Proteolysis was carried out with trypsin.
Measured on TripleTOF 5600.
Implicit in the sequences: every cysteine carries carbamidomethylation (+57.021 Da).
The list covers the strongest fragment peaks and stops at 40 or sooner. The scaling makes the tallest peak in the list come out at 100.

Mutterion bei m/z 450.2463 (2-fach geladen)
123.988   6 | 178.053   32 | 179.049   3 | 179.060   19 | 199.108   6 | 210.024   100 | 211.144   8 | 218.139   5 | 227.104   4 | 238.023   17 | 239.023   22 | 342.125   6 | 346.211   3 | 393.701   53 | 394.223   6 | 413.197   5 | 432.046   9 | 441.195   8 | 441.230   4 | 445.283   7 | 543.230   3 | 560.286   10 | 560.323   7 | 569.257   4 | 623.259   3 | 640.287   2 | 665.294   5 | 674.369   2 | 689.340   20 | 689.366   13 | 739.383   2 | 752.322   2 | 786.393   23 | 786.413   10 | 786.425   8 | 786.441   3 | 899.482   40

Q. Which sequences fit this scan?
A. LPEDVQAK
Certainty: high, 90%
Alternatives: -

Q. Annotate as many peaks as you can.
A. b2 211.144, y3 346.211, y7²⁺ 393.701, int(PEDV) 441.195, y4 445.283, int(PEDVQ) 569.257, y6 689.340, y7 786.393, precursor 899.482

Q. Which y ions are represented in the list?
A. y3, y4, y6 and y7.

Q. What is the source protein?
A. Spermidine/putrescine transport system substrate-binding protein (SAMN05444505_10766, A0AB37ZNX8), residues 309 to 316; it is shared, with other genes numbering 3.

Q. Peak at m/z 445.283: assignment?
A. m/z 445.283 is identified as y4, representing the last 4 residues (VQAK), charge 1+.